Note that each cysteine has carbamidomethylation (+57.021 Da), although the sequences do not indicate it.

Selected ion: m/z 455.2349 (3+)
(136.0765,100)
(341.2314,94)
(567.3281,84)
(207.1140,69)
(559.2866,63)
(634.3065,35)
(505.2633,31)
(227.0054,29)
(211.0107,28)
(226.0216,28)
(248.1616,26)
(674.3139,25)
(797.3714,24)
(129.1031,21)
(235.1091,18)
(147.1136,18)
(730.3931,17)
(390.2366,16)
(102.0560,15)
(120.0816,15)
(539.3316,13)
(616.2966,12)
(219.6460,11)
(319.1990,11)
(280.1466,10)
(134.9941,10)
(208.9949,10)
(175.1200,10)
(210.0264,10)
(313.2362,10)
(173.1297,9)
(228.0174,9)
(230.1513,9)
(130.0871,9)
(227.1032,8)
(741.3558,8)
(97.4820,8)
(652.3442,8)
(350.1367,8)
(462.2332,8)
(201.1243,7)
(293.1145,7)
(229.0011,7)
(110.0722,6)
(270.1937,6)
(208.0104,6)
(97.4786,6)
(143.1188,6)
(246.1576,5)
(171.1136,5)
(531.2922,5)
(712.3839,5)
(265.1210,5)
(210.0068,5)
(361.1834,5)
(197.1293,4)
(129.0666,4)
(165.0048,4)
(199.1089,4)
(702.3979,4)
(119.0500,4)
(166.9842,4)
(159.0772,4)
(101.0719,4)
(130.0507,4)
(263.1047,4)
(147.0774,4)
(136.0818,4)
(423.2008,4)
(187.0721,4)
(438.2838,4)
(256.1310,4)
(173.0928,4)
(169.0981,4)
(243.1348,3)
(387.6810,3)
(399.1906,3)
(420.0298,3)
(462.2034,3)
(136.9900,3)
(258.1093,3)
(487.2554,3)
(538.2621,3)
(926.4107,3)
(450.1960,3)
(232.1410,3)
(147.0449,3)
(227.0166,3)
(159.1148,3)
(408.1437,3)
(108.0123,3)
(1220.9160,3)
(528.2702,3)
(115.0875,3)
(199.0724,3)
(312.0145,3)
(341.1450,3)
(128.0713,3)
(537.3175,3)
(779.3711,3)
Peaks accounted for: 147.1136 = y1; 248.1616 = y2; 319.1990 = y3; 390.2366 = y4; 505.2633 = y5; 634.3065 = y6; 797.3714 = y7; 399.1906 = y7^2+; 926.4107 = y8; 270.1937 = b2; 341.2314 = b3; 438.2838 = b4; 219.6460 = b4^2+; 567.3281 = b5; 730.3931 = b6; 129.1031 = y1-H2O; 130.0871 = y1-NH3; 230.1513 = y2-H2O; 487.2554 = y5-H2O; 616.2966 = y6-H2O; 712.3839 = b6-H2O; 313.2362 = a3; 539.3316 = a5; 702.3979 = a6; 159.0772 = internal DA-CO; 169.0981 = internal AP; 173.0928 = internal AT; 187.0721 = internal DA; 199.1089 = internal PE-CO; 227.1032 = internal PE; 258.1093 = internal DAA; 265.1210 = internal EY-CO; 293.1145 = internal EY; 408.1437 = internal YED; 102.0560 = imm. E; 136.0765 = imm. Y
Plausible peptides:
#1 RLAPEYEDAATK, high
PTMs: none
Chemical formula: C59H94N16O21
Precursor mass error: +3.6 ppm
Intensity explained: 53%
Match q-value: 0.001
Precursor neutral mass: 1362.683 Da

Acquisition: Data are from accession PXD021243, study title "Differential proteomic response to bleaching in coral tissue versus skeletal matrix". Recorded for this sample: organism: Montipora capitata; material: skeletal matrix; treatment: non-bleached. Peptides were produced with trypsin as the protease. Instrument: Q Exactive (fragmentation by HCD).